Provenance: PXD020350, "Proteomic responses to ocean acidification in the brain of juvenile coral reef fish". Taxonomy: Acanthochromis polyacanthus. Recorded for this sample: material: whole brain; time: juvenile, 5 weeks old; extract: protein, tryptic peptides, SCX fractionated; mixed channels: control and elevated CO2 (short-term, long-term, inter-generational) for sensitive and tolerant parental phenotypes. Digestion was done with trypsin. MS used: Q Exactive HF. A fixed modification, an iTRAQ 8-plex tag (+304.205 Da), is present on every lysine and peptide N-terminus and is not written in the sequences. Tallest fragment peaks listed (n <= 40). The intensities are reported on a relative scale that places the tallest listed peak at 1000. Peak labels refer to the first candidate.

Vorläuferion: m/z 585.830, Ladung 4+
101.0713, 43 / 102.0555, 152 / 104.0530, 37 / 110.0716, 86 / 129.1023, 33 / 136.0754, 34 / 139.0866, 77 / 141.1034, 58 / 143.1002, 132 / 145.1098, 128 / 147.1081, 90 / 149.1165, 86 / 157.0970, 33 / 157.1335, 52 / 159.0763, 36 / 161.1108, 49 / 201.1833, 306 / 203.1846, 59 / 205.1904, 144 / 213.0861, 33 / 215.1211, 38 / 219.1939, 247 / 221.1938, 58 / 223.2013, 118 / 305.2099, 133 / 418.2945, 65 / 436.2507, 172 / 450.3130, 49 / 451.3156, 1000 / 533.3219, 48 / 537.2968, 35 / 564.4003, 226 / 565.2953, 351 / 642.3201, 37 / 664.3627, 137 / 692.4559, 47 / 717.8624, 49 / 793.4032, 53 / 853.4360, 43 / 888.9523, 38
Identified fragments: y1 at 451.3156, b2 at 565.2953, y2 at 564.4003, b1 at 436.2507, imm(E) at 102.0555, b3 at 664.3627, cleaved tag at 305.2099, b4 at 793.4032, b10++ at 717.8624, y4 at 692.4559, b13++ at 853.4360, b14++ at 888.9523, imm(M) at 104.0530, internal TG at 159.0763, a2 at 537.2968, internal PD at 213.0861
Sequences that fit:
- MEVESSVRPDLTGALK, 0.99
Modifications: only the fixed ones; Chemical formula: C87[13C]14H174N26[15N]2O32S; Matched intensity: 55%; Cleavages seen: 9 of 15; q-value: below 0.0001; Species: Acanthochromis polyacanthus; Order not fixed by the main ion series: S5-D10, L11-T12